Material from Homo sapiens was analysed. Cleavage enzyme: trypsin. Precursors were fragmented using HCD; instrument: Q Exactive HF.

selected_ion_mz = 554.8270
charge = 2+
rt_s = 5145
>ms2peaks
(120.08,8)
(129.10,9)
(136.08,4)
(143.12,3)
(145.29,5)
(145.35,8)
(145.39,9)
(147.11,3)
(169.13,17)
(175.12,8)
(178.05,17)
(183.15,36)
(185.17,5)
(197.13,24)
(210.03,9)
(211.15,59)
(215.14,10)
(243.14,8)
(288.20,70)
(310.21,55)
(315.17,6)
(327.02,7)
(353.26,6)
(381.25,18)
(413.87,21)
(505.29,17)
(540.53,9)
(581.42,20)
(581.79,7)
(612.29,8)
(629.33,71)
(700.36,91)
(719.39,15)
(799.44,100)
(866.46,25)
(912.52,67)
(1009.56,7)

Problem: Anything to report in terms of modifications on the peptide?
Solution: No.

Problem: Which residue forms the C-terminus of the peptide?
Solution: Arginine (R)

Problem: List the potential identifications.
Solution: {"VPLVAPEDLR": "confident"}

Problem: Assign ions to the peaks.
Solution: 169.13 a2, 175.12 y1, 183.15 internal-PL-CO, 197.13 b2, 211.15 internal-PL, 288.20 y2, 310.21 b3, 315.17 y5++, 381.25 internal-PLVA, 505.29 y9++, 629.33 y5, 700.36 y6, 799.44 y7, 912.52 y8